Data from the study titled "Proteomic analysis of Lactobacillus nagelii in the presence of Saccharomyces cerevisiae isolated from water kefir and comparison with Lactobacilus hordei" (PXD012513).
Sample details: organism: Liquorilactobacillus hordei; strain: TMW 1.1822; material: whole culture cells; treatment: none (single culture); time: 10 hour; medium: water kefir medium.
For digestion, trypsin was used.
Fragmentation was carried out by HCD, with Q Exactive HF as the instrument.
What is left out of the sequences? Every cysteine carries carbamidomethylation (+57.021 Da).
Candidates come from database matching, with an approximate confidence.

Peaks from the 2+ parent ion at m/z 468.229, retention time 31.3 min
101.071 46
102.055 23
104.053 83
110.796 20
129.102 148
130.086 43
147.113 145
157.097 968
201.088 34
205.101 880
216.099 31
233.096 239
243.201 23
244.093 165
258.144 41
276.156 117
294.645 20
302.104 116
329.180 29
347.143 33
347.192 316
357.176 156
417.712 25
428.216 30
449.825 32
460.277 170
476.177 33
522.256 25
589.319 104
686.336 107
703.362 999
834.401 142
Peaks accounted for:
mz,ion
102.055,E immonium
104.053,M immonium
129.102,y1-H2O
130.086,y1-NH3
147.113,y1
201.088,internal AE
205.101,a2
216.099,internal NE-CO
233.096,b2
244.093,internal NE
258.144,y2-H2O
276.156,y2
329.180,y3-H2O
347.143,b3
347.192,y3
357.176,internal NEI
428.216,internal NEIA
460.277,y4
476.177,b4
589.319,y5
686.336,y6-NH3
703.362,y6
834.401,y7
ID: TMNEIAEK
Match confidence: firm
Also possible: none found
Modified residues: none | Chemical formula: C38H66N10O15S | Explained intensity: 76% | Cleavages seen: 7 of 7 | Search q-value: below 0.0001 | Protein: 2,5-diketo-D-gluconic acid reductase (BSQ49_11720, A0A3S6QRQ7) | Protein positions: 210-217 | Species: Liquorilactobacillus hordei